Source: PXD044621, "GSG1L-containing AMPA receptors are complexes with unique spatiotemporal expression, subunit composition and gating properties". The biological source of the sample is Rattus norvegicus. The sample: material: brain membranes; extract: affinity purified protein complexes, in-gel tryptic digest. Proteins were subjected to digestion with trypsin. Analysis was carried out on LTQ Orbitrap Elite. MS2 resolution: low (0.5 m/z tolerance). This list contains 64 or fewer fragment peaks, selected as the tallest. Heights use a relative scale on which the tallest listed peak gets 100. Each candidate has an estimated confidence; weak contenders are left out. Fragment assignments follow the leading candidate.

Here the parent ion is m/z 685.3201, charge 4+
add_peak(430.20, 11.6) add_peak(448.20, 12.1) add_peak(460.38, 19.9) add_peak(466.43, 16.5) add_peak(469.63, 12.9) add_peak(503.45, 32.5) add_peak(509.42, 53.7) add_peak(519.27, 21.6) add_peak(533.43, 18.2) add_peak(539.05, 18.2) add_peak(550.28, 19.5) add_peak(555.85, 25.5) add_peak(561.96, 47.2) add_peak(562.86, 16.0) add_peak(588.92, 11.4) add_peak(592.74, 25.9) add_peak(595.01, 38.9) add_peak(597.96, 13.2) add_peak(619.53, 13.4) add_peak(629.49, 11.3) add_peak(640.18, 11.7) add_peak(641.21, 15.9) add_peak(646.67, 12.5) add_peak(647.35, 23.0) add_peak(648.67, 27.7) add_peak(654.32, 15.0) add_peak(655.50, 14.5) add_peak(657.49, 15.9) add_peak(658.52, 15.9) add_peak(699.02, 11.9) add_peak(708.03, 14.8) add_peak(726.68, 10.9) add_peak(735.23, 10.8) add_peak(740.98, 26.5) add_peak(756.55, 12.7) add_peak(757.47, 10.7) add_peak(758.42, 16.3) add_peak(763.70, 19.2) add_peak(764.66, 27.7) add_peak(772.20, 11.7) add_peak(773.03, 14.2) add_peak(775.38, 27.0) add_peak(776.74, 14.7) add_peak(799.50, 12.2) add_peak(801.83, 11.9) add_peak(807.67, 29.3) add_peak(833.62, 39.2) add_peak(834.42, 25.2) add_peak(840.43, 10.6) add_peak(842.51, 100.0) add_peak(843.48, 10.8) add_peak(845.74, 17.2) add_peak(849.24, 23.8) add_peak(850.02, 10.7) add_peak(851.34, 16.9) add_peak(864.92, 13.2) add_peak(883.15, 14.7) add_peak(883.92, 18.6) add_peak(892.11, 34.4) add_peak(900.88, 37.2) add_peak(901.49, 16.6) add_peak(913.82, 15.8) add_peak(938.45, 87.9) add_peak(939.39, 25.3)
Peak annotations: 430.20 y4-H2O | 448.20 y4 | 519.27 y5 | 647.35 y6 | 657.49 b12^2+ | 708.03 b13^2+ | 775.38 y7 | 842.51 b16-H2O^2+ | 892.11 b17-H2O^2+ | 900.88 b17^2+ | 938.45 y8 | 939.39 y8 iso1
Putative IDs: {"QHGHPQWLSGGQTEASVYQQAEDGK": "99%"}
Mods: none
Elemental formula: C117H172N36O41
Monoisotopic mass: 2737.2481 Da
Explained intensity: 30%
Bond coverage: 7 of 24
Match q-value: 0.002